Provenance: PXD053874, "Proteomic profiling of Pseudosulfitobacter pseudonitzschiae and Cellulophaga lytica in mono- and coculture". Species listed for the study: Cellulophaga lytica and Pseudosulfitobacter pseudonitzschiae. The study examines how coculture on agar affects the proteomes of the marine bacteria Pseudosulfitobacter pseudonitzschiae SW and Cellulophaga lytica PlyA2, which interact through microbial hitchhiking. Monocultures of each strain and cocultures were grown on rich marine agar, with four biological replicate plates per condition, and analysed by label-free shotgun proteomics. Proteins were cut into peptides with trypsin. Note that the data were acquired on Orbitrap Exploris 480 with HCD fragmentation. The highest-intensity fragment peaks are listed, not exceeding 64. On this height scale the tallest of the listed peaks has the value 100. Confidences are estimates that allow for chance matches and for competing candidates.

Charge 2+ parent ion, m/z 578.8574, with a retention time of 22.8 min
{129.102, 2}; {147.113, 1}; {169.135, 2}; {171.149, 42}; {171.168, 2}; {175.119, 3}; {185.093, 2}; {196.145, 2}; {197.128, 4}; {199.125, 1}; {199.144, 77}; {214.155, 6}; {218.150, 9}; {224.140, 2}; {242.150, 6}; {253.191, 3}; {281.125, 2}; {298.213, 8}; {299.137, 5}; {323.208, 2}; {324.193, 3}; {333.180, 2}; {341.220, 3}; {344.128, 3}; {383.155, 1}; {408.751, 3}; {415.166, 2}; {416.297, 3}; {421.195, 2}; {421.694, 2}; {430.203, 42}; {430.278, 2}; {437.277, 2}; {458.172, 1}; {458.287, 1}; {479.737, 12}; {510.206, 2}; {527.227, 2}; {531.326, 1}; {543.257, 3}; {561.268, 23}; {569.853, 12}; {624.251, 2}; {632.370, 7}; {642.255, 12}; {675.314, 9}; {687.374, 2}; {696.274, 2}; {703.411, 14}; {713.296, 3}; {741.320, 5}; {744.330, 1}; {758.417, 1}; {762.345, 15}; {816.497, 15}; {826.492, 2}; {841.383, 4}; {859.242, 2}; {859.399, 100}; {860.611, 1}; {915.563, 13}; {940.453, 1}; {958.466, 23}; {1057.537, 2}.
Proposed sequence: QLVLATDLKR
Probability correct: 0.99
Competing matches: none
Modified residues: none
Molecular formula: C51H93N15O15
Precursor error: +2.3 ppm
Matched intensity: 18%
Bond coverage: 7 of 9
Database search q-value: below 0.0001
Protein: UspA domain-containing protein (Celly_2045, F0RDV6)
Protein's organism: Cellulophaga lytica
Residues whose order the peaks leave open: Q1-L2, L8-K9
Fragment ions: 175.119: y1 | 214.155: a2 | 224.140: b2-H2O | 242.150: b2 | 323.208: b3-H2O | 324.193: b3-NH3 | 341.220: b3 | 408.751: y7²⁺ | 416.297: y3 | 437.277: b4-NH3 | 458.287: y8²⁺ | 531.326: y4 | 569.853: parent-H2O²⁺ | 632.370: y5 | 703.411: y6 | 816.497: y7 | 915.563: y8
Probably co-isolated: VVVPSNPMDAK (2+, m/z 578.81): 147.113: y1 | 199.144: b2 | 218.150: y2 | 298.213: b3 | 333.180: y3 | 561.268: y5 | 675.314: y6 | 762.345: y7 | 859.399: y8 | 958.466: y9 | 1057.537: y10